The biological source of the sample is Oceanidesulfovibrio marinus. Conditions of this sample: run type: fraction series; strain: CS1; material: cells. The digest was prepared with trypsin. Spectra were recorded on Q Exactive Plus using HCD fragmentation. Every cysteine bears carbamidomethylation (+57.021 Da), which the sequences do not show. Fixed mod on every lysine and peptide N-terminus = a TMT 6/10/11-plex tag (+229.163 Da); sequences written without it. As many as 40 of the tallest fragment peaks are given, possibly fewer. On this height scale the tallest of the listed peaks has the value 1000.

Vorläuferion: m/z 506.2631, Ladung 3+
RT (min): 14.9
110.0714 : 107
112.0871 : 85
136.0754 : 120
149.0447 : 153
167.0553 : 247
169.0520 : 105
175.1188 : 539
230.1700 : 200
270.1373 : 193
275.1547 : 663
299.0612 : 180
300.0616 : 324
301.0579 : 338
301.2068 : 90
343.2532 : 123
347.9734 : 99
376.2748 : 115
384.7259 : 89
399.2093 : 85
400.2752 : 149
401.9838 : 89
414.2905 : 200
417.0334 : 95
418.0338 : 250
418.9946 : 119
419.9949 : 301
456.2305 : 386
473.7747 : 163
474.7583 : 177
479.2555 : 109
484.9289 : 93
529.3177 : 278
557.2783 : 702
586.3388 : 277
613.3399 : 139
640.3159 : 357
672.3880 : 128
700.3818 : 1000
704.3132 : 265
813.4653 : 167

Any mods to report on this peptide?
Yes, list deamidation on N3 and oxidation on M7.

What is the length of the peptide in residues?
Number of residues: 12.

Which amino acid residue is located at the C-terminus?
Arginine, symbol R.

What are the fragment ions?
[(110.0714, "immonium H"), (112.0871, "immonium R-NH3"), (175.1188, "y1"), (230.1700, "cleaved tag"), (270.1373, "y5-H2O++"), (343.2532, "b1"), (399.2093, "y3"), (414.2905, "b2"), (456.2305, "y4"), (484.9289, "precursor-CH4SO+++"), (529.3177, "b3"), (557.2783, "y5"), (586.3388, "b4"), (640.3159, "y6-CH4SO"), (672.3880, "a5"), (700.3818, "b5"), (704.3132, "y6"), (813.4653, "b6")]

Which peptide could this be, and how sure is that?
1. LAN[Deamidated]GNIM[Oxidation]TGSHR	confident

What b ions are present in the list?
b1, b2, b3, b4, b5 and b6.

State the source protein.
Aryl sulfotransferase (E8L03_13135, A0ABX6NJB9), residues 178 to 189 (not unique: other genes encoding it, 1).